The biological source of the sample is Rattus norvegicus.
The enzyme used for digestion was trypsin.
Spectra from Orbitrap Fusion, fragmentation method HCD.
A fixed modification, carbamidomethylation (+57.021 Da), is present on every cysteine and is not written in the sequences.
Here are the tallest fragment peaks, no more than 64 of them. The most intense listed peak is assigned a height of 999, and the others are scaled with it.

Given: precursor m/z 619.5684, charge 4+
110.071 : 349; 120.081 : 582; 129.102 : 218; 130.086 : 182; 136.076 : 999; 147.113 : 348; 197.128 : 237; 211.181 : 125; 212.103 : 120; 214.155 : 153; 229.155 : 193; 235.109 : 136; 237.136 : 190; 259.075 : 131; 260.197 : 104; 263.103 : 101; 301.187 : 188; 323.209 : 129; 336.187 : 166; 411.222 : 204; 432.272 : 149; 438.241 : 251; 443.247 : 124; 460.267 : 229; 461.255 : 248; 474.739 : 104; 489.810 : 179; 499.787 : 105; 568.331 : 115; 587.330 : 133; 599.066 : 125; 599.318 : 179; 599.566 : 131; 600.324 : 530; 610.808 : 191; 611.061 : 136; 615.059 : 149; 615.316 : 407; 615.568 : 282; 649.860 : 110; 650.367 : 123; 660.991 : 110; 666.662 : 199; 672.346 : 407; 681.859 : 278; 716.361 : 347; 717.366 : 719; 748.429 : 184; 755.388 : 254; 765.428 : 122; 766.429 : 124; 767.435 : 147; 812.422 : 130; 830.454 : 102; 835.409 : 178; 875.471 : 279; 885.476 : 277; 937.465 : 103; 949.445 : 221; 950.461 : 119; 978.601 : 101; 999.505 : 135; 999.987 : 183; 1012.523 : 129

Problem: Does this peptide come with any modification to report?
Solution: Yes. To report: oxidation on M17.

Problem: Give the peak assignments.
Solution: 147.113 y1 +K, 260.197 y2 +L, 748.429 y6, 885.476 y7 +H, 443.247 y7^2+, 499.787 y8^2+ +L, 600.324 y10^2+ +SN, 681.859 y11^2+ +Y, 755.388 y12^2+ +F, 812.422 y13^2+ +N, 999.505 y16^2+ +PNY, 666.662 y16^3+, 129.102 y1-18, 130.086 y1-17, 568.331 y10-64^2+, 649.860 y11-64^2+, 323.209 b3-18, 460.267 b4-18, 461.255 b4-17, 672.346 b6-17, 336.187 b6-18^2+, 835.409 b7-17, 949.445 b8-17, 474.739 b8-18^2+, 214.155 a2, 615.059 parent-18^4+, 615.316 parent-17^4+, 212.103 internal-PN, 237.136 internal-VH, 110.071 imm. H, 120.081 imm. F, 136.076 imm. Y, 615.568 parent-17^4+ M+1, 650.367 y11-64^2+ M+1

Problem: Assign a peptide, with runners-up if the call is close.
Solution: QIVHPNYNFYSNLHDIM(ox)LLK [0.99]

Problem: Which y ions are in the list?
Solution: y1, y2, y6, y7, y8, y10, y11, y12, y13 and y16.

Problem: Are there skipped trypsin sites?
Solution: No site was missed.